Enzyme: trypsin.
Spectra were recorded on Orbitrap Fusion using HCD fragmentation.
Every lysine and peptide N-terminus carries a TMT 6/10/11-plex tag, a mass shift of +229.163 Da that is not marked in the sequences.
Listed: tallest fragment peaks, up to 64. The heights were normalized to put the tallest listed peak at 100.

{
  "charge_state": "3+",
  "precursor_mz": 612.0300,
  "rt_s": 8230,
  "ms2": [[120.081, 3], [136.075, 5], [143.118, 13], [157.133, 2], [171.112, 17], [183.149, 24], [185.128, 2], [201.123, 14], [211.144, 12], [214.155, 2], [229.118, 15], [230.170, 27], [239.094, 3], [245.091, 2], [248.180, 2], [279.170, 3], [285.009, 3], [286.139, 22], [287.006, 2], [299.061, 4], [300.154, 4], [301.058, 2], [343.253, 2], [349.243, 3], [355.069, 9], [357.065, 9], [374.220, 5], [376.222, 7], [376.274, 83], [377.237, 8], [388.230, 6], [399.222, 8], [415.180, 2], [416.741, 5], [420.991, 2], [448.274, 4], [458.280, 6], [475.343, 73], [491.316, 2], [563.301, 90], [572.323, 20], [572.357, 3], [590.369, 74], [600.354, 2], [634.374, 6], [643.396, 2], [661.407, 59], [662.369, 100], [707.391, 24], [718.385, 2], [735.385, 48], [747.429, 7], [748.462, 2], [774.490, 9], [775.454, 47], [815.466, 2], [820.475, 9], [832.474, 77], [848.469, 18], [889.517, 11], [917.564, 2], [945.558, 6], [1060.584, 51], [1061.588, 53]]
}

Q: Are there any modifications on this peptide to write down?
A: Nope.

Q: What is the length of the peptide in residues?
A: Its length is 13 residues.

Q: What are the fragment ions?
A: [(376.274, "y1 +K"), (475.343, "y2 +V"), (590.369, "y3 +D"), (661.407, "y4 +A"), (774.490, "y5 +L"), (889.517, "y6 +D"), (377.237, "b1 +F"), (448.274, "b2 +A"), (563.301, "b3 +D"), (662.369, "b4 +V"), (775.454, "b5 +L"), (832.474, "b6 +G"), (945.558, "b7 +L"), (1060.584, "b8 +D"), (572.357, "y3-H2O"), (643.396, "y4-H2O"), (349.243, "a1"), (634.374, "a4"), (917.564, "a7"), (143.118, "internal LG-CO"), (157.133, "internal LA-CO"), (171.112, "internal LG"), (185.128, "internal LA"), (201.123, "internal LD-CO"), (229.118, "internal LD"), (286.139, "internal ADV"), (300.154, "internal DLA"), (399.222, "internal ADVL"), (415.180, "internal DLAD"), (120.081, "imm F"), (230.170, "cleaved tag"), (1061.588, "b8 isotope")]

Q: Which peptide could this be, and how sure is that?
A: FADVLGLDLADVK (99%)

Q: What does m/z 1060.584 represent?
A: m/z 1060.584: b8, the first 8 residues (FADVLGLD), charge 1+.

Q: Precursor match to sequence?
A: Theoretical m/z 612.0291; mass error +1.5 ppm.

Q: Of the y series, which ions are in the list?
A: y1, y2, y3, y4, y5 and y6.